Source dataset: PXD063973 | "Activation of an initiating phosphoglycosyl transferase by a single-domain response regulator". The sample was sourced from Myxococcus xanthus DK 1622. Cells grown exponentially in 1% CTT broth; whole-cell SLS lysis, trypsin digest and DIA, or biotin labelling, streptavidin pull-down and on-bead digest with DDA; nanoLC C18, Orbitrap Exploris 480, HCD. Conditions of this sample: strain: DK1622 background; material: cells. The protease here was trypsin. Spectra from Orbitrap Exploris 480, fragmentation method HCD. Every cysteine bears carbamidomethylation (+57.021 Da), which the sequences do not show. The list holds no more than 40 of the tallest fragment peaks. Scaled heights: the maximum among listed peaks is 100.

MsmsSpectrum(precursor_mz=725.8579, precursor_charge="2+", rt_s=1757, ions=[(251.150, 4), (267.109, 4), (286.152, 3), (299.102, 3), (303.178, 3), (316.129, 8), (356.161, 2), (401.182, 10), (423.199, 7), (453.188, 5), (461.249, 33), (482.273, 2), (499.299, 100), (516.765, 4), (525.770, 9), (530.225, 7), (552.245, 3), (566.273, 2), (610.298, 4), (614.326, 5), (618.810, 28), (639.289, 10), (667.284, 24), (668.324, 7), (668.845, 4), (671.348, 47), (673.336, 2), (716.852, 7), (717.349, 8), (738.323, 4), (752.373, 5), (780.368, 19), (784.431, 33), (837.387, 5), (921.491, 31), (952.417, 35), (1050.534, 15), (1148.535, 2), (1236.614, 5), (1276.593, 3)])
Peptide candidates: {"DVWEHLGDPVQR": 0.99}
Chemical formula: C64H95N19O20; Theoretical neutral mass: 1449.7001 Da; Precursor mass error: +0.8 ppm; Share of listed intensity explained: 95%; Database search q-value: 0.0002; Taxon: Myxococcus xanthus; Residues whose order the peaks leave open: D1-V2, P9-V10
Identified fragments:
303.178  y2
499.299  y4
614.326  y5
671.348  y6
784.431  y7
921.491  y8
461.249  y8^2
1050.534  y9
525.770  y9^2
1236.614  y10
618.810  y10^2
401.182  b3
530.225  b4
667.284  b5
780.368  b6
837.387  b7
952.417  b8
1148.535  b10
1276.593  b11
286.152  y2-NH3
482.273  y4-NH3
516.765  y9-H2O^2
610.298  y10-NH3^2
639.289  a5
752.373  a6
716.852  precursor-H2O^2
717.349  precursor-NH3^2
251.150  internal HL
267.109  internal EH
316.129  internal WE
423.199  internal HLGD
453.188  internal WEH
566.273  internal WEHL